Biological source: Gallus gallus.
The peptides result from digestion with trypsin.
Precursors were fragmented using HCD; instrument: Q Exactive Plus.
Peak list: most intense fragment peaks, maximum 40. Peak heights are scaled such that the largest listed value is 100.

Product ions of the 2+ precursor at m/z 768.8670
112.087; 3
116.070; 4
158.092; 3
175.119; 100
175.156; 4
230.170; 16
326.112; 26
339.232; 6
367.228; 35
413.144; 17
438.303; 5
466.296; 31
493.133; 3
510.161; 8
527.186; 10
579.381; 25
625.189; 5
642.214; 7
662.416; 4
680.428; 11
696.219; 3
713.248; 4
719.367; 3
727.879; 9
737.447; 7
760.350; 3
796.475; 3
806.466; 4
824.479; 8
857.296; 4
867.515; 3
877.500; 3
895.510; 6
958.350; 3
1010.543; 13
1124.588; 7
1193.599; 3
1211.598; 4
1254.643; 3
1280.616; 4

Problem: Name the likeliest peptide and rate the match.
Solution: (tmt)-HVLTGSADNSC(triox)R
How sure: 90%

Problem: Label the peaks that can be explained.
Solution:
- 112.087: Imm-R-NH3
- 158.092: y1-NH3
- 175.119: y1
- 230.170: whole tag
- 326.112: y2
- 339.232: a1
- 367.228: b1
- 413.144: y3
- 438.303: a2
- 466.296: b2
- 510.161: y4-NH3
- 527.186: y4
- 579.381: b3
- 625.189: y5-NH3
- 642.214: y5
- 662.416: b4-H2O
- 680.428: b4
- 696.219: y6-NH3
- 713.248: y6
- 737.447: b5
- 760.350: prec-NH3++
- 806.466: b6-H2O
- 824.479: b6
- 857.296: y8
- 877.500: b7-H2O
- 895.510: b7
- 958.350: y9
- 1010.543: b8
- 1124.588: b9
- 1193.599: b10-H2O